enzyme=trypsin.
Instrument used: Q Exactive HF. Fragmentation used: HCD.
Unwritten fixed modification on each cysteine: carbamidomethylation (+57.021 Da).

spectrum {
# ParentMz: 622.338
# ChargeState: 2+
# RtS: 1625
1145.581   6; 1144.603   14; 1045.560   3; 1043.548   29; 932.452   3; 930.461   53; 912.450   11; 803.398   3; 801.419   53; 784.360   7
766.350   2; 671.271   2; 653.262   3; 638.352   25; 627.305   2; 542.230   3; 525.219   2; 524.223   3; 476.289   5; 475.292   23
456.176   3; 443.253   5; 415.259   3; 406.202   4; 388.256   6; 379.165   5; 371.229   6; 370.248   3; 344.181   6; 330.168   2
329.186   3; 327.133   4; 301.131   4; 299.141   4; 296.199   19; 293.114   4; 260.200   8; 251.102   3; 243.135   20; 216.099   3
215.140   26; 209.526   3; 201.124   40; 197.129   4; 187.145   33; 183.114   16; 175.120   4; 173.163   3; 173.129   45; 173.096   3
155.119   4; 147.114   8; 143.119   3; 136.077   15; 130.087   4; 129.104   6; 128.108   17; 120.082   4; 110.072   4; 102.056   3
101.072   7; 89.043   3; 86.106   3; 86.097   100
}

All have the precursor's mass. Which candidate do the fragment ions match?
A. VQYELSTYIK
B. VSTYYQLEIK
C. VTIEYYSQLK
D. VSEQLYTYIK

Answer: C, VTIEYYSQLK. Ion matches (b and y): 3 for A, 3 for B, 11 for C and 3 for D.

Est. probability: 0.99
Labelled peaks: 86.10 immonium L/I; 101.07 immonium Q; 102.06 immonium E; 129.10 y1-H2O; 130.09 y1-NH3; 136.08 immonium Y; 147.11 y1; 173.13 a2; 183.11 b2-H2O; 187.15 internal-TI-CO; 197.13 internal-TI-H2O; 201.12 b2; 215.14 internal-TI; 216.10 internal-SQ; 243.14 internal-IE; 260.20 y2; 293.11 internal-EY; 296.20 b3-H2O; 329.19 internal-SQL; 370.25 y3-H2O; 371.23 y3-NH3; 379.17 internal-YSQ; 388.26 y3; 406.20 internal-IEY; 415.26 a4; 443.25 b4; 456.18 internal-EYY; 475.29 y4; 542.23 internal-YYSQ; 638.35 y5; 801.42 y6; 912.45 y7-H2O; 930.46 y7; 1043.55 y8; 1144.60 y9